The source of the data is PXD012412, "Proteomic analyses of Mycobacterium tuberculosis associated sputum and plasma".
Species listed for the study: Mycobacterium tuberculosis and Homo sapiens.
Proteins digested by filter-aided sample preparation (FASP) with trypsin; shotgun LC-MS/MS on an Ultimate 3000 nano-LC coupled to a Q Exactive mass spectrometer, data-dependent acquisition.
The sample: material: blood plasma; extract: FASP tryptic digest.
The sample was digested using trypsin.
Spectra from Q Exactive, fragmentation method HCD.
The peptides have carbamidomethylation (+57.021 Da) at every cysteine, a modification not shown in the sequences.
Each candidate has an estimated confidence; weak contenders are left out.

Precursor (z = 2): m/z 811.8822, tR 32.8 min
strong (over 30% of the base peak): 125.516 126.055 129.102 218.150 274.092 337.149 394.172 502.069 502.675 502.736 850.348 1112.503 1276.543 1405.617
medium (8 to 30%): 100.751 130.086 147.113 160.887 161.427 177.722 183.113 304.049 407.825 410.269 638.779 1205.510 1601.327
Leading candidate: KSSMQTGAGLNQGEN[Deamidated]V with an M+1 precursor 0.25; alternatively KSSMQTGAGLN[Deamidated]QGENV with an M+1 precursor 0.15; alternatively KSSMQTGAGLNQGENV with an M+2 precursor 0.10
Either deamidation, or the instrument picked a heavier isotope.
Ion assignments (first sequence): none made